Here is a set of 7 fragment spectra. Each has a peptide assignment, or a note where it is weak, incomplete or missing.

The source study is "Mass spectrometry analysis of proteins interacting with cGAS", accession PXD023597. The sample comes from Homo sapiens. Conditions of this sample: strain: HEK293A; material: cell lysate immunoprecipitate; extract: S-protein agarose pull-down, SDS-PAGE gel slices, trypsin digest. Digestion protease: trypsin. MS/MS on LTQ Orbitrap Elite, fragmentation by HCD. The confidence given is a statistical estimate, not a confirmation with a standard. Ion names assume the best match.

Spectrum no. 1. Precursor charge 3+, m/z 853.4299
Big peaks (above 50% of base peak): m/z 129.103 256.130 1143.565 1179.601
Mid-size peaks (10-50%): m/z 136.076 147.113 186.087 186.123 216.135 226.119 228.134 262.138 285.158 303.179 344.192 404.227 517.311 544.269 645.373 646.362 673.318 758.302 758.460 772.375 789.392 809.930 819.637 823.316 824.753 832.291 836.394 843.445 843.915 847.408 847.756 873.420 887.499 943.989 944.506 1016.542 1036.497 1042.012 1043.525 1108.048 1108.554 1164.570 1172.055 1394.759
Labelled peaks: {"y3 +AGR": 303.179, "y4 +T": 404.227, "y5 +I": 517.311, "y6 +Q": 645.373, "y7 +L": 758.460, "y8 +E": 887.499, "y9 +E": 1016.542, "y10 +Y": 1179.601, "y14(2+)": 843.445, "y18(2+)": 1043.525, "y19(2+) +E": 1108.048, "y20(2+) +A": 1143.565, "b3 +SK(+57.02)A": 344.192, "b5 +EA": 544.269, "b6 +E": 673.318, "b8 +SL": 873.420, "b9 +Y": 1036.497, "b10 +Q": 1164.570, "b14(2+)": 836.394, "b2-17": 256.130, "precursor-17(3+)": 847.756, "int(SK)": 216.135, "imm. Y": 136.076, "y19(2+) M+1": 1108.554}
Proposed peptide: SK(+57.02)AEAESLYQSKYEELQITAGR, tentative, 55%; else (+57.02)-SKAEAESLYQSKYEELQITAGR, doubtful, 15%
Localization is not certain.

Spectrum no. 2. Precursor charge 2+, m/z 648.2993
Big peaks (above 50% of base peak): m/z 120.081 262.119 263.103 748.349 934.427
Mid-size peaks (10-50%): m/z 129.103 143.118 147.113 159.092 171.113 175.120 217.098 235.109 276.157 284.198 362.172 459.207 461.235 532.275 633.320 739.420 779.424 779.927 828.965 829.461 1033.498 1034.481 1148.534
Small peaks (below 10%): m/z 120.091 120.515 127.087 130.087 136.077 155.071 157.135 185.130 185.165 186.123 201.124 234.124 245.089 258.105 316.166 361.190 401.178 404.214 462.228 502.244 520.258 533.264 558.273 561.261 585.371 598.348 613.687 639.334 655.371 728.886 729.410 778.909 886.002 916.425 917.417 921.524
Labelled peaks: {"y1 +K": 147.113, "y2 +E": 276.157, "y3 +Q": 404.214, "y4 +G": 461.235, "y5 +A": 532.275, "y6 +T": 633.320, "y7 +D": 748.349, "y8 +W": 934.427, "y9 +V": 1033.498, "y10 +N(+0.98)": 1148.534, "b2 +FN(+0.98)": 263.103, "b3 +V": 362.172, "y1-18": 129.103, "y1-17": 130.087, "y8-18": 916.425, "y8-17": 917.417, "y8-17(2+)": 459.207, "b2-18": 245.089, "a2": 235.109, "imm. F": 120.081, "imm. W": 159.092}
Proposed peptide: FN(+0.98)VWDTAGQEK, fairly confident, 90%
Modifications: deamidation on N2
Mass error: +0.8 ppm
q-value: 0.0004
Taxon: Homo sapiens

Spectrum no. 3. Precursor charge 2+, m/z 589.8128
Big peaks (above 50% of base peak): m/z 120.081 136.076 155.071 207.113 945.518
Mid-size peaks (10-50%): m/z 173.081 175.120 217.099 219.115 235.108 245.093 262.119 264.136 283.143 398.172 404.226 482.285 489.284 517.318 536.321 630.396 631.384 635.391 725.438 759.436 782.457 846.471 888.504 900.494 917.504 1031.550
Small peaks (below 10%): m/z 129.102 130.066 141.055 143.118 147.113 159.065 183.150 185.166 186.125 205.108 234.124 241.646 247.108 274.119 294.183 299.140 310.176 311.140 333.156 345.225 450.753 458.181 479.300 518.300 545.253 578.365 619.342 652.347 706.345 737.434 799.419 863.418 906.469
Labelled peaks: {"y1 +R": 175.120, "y3 +TQ": 404.226, "y5 +LI": 630.396, "y6 +Q(+0.98)": 759.436, "y7 +S": 846.471, "y8 +A": 917.504, "y9 +N": 1031.550, "b2 +FN": 262.119, "b3 +A": 333.156, "b2-17": 245.093, "a2": 234.124, "imm. F": 120.081}
Proposed peptide: FNASQ(+0.98)LITQR, confident, 98%
Modifications: deamidation on Q5
Mass error: +1.6 ppm
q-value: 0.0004
Taxon: Homo sapiens

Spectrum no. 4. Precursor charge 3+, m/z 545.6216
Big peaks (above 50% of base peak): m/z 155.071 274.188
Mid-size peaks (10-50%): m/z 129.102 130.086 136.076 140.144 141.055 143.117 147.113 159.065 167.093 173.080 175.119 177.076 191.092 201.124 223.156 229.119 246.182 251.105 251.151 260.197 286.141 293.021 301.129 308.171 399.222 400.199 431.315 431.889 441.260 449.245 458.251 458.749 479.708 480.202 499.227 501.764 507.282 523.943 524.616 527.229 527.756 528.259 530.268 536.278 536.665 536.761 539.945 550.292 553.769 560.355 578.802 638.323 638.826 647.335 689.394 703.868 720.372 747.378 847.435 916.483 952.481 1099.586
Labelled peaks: {"y1 +K": 147.113, "y3 +KR": 431.315, "y4 +E": 560.355, "y5 +E": 689.394, "y7(2+) +PE": 458.251, "y8(2+) +S": 501.764, "y9 +P": 1099.586, "y9(2+)": 550.292, "y10(2+) +H(+57.02)": 647.335, "y10(3+)": 431.889, "y11(2+) +L": 703.868, "y12(3+) +L": 507.282, "b2 +DL": 229.119, "b4 +LH(+57.02)": 536.278, "b6 +PS": 720.372, "y1-18": 129.102, "y1-17": 130.086, "y7-18(2+)": 449.245, "y10-18(2+)": 638.323, "y10-17(2+)": 638.826, "b5-18(2+)": 308.171, "a2": 201.124, "precursor-17(3+)": 539.945, "y7(2+) M+1": 458.749}
Proposed peptide: DLLH(+57.02)PSPEEEKRK, leaning, 75%

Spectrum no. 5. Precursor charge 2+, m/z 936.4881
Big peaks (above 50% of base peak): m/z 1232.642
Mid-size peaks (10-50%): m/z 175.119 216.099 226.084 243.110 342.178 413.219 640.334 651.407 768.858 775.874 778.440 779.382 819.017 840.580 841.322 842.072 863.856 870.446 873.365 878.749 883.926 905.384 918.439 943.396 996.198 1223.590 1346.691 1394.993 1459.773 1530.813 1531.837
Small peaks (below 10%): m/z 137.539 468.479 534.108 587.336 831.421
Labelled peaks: {"y1 +R": 175.119, "y10": 1232.642, "y11 +N": 1346.691, "y12 +L": 1459.773, "y13 +A": 1530.813, "b2 +NQ": 243.110, "b3 +V": 342.178, "b4 +A": 413.219, "b2-17": 226.084, "int(NT)": 216.099}
Proposed peptide: NQVALNPQNTVFDAK(+57.02)R, doubtful, 35%; else NQVALNPQNTVFD(+57.02)AKR, doubtful, 5%
Localization is not certain.

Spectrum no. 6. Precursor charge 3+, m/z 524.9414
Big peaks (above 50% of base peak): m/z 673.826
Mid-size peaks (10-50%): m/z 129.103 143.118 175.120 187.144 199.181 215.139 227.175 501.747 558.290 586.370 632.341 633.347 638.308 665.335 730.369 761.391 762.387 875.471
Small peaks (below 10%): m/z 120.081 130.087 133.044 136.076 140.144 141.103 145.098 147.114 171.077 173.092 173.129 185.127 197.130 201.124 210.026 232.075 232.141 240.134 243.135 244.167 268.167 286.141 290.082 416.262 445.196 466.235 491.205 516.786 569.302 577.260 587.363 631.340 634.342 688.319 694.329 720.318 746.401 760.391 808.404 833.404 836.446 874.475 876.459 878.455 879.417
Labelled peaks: {"y1 +R": 175.120, "y2 +G": 232.141, "y5 +GQC(+57.02)": 577.260, "y8(2+) +SR(+14.02)P": 466.235, "y9(2+) +A": 501.747, "y10(2+) +I": 558.290, "y11(2+) +C(+57.02)": 638.308, "y12(2+) +A": 673.826, "y13(2+) +L": 730.369, "b2 +LL": 227.175, "a2": 199.181, "imm. C(cam)": 133.044}
Proposed peptide: LLAC(+57.02)IASR(+14.02)PGQC(+57.02)GR, tentative, 45%

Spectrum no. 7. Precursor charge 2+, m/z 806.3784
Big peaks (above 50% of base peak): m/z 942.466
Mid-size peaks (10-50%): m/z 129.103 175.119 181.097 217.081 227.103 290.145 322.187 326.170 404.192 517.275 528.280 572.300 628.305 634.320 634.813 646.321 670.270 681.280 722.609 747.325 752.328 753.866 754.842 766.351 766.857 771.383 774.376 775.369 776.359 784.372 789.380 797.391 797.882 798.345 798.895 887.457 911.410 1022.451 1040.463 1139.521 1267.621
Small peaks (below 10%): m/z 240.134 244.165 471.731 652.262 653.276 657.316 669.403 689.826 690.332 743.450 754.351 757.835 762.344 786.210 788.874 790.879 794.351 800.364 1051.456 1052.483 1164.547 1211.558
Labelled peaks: {"y1 +R": 175.119, "y2 +D": 290.145, "y3 +N": 404.192, "y4 +L": 517.275, "y5 +E(+23.96)": 670.270, "y6 +Q": 798.345, "y7 +L": 911.410, "y8 +E": 1040.463, "y9 +V": 1139.521, "y10 +K": 1267.621, "y10(2+)": 634.320, "b5": 572.300, "y5-18": 652.262, "y8-18": 1022.451, "y11-18(2+)": 689.826, "y11-17(2+)": 690.332, "precursor-18(2+)": 797.391, "precursor-17(2+)": 797.882}
Proposed peptide: TNEKVELQELNDR plus an aluminium ion in place of three protons (+23.958 Da), site not determined, fairly confident, 90%